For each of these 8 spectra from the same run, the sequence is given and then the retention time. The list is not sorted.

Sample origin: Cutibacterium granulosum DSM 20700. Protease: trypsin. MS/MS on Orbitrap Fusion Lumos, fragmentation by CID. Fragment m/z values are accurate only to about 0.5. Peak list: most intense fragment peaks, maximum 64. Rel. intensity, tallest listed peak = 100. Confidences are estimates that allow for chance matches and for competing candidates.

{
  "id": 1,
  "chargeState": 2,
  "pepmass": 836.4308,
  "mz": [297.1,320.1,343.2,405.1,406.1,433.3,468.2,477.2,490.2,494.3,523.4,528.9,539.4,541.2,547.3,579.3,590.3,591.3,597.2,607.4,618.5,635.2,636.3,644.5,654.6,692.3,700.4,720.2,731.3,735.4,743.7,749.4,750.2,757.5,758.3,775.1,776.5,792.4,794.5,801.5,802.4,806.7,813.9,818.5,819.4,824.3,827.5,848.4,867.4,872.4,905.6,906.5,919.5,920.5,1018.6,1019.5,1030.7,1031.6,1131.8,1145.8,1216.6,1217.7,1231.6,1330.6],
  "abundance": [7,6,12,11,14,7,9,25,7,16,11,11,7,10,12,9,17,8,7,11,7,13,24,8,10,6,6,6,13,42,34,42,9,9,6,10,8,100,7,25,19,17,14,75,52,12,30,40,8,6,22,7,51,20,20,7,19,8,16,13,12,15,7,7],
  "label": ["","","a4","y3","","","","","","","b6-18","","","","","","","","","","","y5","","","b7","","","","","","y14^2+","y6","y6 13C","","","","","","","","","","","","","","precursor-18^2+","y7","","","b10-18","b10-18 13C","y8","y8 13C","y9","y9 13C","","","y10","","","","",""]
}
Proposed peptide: SVPSAVLVAVNTEDDR [99%]
Eluted at 52.4 min

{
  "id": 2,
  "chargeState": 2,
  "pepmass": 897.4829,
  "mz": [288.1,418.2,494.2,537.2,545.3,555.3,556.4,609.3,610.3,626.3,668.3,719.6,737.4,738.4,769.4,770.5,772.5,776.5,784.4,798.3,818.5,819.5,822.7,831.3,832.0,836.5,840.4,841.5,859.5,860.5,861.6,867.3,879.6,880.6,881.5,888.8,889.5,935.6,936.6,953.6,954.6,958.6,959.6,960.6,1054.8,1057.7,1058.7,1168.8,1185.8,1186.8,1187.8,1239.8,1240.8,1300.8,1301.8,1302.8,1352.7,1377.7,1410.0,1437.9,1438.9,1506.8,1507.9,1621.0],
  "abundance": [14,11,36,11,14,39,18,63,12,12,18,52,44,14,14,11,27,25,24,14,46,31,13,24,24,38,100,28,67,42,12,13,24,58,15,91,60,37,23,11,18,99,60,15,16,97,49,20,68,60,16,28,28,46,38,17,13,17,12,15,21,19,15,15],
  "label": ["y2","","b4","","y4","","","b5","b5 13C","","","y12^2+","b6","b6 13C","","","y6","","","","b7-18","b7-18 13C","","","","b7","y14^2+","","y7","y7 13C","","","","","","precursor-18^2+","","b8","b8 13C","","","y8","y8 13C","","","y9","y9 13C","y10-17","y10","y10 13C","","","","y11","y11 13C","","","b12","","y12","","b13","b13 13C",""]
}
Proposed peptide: DQLHDKVVSNIQEIR [99%]
Eluted at 35.9 min

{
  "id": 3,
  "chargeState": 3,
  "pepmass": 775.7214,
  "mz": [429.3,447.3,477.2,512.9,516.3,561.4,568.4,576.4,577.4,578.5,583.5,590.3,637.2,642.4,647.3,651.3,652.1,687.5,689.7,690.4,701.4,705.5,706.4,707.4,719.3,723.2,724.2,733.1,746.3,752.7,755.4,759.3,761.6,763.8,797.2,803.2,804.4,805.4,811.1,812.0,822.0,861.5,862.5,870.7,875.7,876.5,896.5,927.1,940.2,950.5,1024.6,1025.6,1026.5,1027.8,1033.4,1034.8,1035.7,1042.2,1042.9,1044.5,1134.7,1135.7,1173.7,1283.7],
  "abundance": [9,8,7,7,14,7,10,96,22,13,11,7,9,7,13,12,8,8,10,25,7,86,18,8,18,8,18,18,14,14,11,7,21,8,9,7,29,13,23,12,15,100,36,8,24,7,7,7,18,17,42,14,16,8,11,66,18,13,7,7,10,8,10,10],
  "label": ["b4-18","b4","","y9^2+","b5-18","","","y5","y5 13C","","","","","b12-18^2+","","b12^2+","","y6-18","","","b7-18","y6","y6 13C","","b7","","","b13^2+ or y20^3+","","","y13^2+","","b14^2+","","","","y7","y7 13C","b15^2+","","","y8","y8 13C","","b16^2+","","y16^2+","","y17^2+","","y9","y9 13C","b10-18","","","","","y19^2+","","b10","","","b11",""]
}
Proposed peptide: ELGFSGKPDIEQYGVEPFNAK [99%]
Eluted at 57.9 min

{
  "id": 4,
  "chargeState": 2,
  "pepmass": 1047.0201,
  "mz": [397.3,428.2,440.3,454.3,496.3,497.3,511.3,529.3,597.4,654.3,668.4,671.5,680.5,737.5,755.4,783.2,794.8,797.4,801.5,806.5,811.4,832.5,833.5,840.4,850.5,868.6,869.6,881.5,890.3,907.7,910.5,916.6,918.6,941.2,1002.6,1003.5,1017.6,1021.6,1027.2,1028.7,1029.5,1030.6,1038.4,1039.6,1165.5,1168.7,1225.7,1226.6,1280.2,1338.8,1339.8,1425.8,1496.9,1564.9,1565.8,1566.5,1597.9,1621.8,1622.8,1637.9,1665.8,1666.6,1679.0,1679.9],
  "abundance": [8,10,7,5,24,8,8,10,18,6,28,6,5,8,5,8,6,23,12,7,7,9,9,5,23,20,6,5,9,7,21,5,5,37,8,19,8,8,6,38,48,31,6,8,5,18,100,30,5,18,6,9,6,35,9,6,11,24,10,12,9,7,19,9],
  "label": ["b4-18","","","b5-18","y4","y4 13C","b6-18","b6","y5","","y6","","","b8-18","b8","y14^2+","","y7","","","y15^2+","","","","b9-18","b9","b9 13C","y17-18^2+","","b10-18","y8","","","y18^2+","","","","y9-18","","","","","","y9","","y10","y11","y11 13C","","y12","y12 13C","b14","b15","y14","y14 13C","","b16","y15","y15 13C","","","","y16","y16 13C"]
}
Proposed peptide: VITTGGPELGEELEATGYEK [99%]
Eluted at 55.5 min

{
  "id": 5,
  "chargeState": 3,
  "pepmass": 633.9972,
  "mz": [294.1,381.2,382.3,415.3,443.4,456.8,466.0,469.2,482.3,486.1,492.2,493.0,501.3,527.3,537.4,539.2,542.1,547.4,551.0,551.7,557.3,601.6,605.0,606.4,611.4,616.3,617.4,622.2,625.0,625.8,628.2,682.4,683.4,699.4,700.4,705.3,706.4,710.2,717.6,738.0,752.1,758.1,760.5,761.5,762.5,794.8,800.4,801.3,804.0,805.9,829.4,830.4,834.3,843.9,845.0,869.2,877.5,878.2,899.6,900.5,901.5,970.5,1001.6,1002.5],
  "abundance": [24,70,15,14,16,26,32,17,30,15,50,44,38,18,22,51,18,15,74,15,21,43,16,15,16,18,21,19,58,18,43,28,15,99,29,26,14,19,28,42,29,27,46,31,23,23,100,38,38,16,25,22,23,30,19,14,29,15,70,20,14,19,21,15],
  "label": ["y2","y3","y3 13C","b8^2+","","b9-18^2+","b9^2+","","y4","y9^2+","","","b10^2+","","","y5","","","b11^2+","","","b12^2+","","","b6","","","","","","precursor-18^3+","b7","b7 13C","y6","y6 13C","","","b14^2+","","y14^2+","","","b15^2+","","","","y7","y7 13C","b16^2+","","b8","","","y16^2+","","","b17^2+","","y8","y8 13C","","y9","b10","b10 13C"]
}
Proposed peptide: RGVLANAFTAVTC[Carbamidomethyl]GTSFK [99%]
Eluted at 56.5 min

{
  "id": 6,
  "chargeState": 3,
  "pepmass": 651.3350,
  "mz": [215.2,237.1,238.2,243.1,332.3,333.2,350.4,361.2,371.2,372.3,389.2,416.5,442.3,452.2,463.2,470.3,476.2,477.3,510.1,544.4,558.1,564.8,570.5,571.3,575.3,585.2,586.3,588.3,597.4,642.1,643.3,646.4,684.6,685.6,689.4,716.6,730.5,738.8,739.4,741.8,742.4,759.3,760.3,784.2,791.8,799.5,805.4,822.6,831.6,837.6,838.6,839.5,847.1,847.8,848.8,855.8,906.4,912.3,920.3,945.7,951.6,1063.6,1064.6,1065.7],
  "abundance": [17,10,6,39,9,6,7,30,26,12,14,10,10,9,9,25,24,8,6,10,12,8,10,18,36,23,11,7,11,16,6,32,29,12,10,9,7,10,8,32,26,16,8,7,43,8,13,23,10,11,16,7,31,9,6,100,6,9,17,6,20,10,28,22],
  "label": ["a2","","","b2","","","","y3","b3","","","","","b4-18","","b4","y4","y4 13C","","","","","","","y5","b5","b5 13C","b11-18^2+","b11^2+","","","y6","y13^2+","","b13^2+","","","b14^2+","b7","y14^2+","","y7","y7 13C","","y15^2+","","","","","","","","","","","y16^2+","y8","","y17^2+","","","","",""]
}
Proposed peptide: IEQVDGPVHAFLAVDGER [99%]
Eluted at 55.6 min

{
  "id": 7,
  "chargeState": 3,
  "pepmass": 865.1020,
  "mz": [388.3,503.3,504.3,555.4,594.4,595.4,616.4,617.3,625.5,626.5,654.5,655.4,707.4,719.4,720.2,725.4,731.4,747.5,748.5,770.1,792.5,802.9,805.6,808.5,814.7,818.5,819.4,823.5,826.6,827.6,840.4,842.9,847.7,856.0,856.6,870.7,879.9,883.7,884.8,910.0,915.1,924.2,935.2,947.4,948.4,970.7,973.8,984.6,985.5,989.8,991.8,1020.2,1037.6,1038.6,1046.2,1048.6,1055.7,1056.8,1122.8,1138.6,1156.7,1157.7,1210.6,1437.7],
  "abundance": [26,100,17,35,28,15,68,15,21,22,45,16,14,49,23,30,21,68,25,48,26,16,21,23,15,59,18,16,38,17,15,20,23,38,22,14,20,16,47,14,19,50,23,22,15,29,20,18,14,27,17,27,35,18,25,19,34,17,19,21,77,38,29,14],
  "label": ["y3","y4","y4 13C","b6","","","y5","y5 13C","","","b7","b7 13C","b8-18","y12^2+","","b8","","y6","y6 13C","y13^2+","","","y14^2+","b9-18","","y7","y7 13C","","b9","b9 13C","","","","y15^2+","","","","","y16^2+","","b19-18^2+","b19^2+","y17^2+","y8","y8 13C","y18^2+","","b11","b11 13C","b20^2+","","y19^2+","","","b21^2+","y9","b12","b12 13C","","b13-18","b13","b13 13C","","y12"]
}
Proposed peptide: AAGELLVATGTATPEYTEAMIDNVR [99%]
Eluted at 67.7 min

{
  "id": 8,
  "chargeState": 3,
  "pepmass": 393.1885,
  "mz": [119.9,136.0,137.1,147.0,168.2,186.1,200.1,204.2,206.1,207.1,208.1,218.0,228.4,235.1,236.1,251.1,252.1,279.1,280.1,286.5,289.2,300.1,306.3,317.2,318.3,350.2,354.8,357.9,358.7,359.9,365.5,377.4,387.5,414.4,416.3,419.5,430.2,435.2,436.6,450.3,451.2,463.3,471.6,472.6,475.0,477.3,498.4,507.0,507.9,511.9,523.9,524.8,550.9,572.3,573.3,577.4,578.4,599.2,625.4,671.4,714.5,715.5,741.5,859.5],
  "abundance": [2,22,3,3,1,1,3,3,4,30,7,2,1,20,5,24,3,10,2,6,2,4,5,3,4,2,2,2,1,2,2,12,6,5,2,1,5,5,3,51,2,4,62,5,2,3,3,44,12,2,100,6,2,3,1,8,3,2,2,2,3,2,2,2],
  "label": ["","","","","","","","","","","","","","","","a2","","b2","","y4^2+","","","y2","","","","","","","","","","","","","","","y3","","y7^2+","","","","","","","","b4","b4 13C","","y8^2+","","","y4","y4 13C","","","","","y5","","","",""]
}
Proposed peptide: MFDLVHEMR [99%]
Eluted at 45.2 min